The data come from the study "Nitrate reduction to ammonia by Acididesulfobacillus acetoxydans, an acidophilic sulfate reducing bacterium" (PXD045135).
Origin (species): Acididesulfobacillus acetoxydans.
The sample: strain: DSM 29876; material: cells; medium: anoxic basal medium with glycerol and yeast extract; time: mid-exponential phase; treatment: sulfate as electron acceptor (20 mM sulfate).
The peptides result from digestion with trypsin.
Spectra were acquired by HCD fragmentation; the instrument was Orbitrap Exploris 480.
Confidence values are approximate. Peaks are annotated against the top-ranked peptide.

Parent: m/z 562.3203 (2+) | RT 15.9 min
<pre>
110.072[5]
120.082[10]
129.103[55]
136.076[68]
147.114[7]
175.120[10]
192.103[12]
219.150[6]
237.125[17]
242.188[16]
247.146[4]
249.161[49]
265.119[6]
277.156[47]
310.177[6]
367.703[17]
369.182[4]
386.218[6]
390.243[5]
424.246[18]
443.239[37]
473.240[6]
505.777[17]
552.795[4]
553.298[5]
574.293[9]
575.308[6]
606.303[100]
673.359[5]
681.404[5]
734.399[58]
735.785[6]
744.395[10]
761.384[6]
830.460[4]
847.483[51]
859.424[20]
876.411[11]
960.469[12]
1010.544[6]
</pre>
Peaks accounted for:
136.076	imm(Y)
175.120	y1
242.188	internal LK
249.161	a2
277.156	b2
367.703	y6^2
386.218	y3
390.243	b3
424.246	y7^2
443.239	y4
505.777	y8^2
606.303	y5
681.404	b5
734.399	y6
830.460	y7-17
847.483	y7
1010.544	y8
Suggested sequence: LYLKYGPNR [confident, 99%]
Modified residues: none | Elemental formula: C53H82N14O13 | Theoretical neutral mass: 1122.6186 Da | Mass error: +6.6 ppm | Share of listed intensity explained: 69% | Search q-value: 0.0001 | Protein: Small ribosomal subunit protein uS8 (rpsH, A0A8S0Y202) | Position in protein: 62-70 | Organism: Acididesulfobacillus acetoxydans | Observed mass: 1122.626 Da
Another precursor seems to contribute: YTDAVTYYK/2 at m/z 562.27, with y1 147.114, b2 265.119, y2 310.177, y3 473.240, y4 574.293, y5 673.359, y6 744.395, y7 859.424, y8 960.469